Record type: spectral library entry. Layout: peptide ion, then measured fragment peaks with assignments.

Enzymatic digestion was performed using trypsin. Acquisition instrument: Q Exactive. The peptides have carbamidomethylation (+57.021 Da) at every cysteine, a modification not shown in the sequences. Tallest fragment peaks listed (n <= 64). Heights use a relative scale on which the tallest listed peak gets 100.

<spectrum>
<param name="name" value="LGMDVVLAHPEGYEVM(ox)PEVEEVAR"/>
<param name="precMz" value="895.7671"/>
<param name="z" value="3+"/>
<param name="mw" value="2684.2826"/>
<masses>104.053 110.071 136.076 157.134 166.086 171.113 175.118 185.128 187.107 199.107 209.103 213.159 215.102 223.107 225.159 227.102 235.119 247.074 251.102 304.095 314.171 322.187 326.169 345.225 346.146 375.168 380.144 385.207 393.261 398.166 403.164 417.178 421.254 471.226 474.268 475.218 488.256 516.248 576.231 584.246 603.308 654.308 689.360 702.377 802.436 831.420 897.413 928.471 936.497 996.471 1011.511 1030.497 1075.511 1086.586 1095.534 1110.577 1298.664 1511.720 1610.776 1685.807 1749.762 1749.801 1804.832 2006.964</masses>
<heights>17 16 4 4 7 6 11 3 3 6 3 3 3 11 3 12 4 4 10 7 3 4 4 5 4 3 7 3 4 3 4 11 4 4 7 3 5 4 5 3 10 4 4 17 4 6 6 100 9 9 18 3 5 4 5 3 20 6 3 23 3 3 5 5</heights>
<annotation>"M immonium" "H immonium" "Y immonium" "internal-LA-CO" "" "b(2)" "y(1)" "internal-LA" "internal-DV-CO" "internal-PE-CO" "internal-AH" "internal-VL" "internal-DV" "" "" "internal-PE" "internal-HP" "internal-MD" "" "internal-GMD" "internal-DVV" "internal-LAH" "internal-PEV" "y(3)" "" "" "" "" "" "" "internal-GMDV" "b(4)" "internal-VLAH" "" "y(4)" "" "a(5)" "b(5)" "internal-PEGYE" "" "y(5)" "" "" "y(6)" "" "y(7)" "" "y(8)" "b(9)" "" "y(9)-CH4SO" "" "y(9)" "" "" "y(10)-CH4SO" "" "b(14)" "b(15)" "y(15)-CH4SO" "" "y(15)" "" ""</annotation>
</spectrum>
Confidence: firm, 99%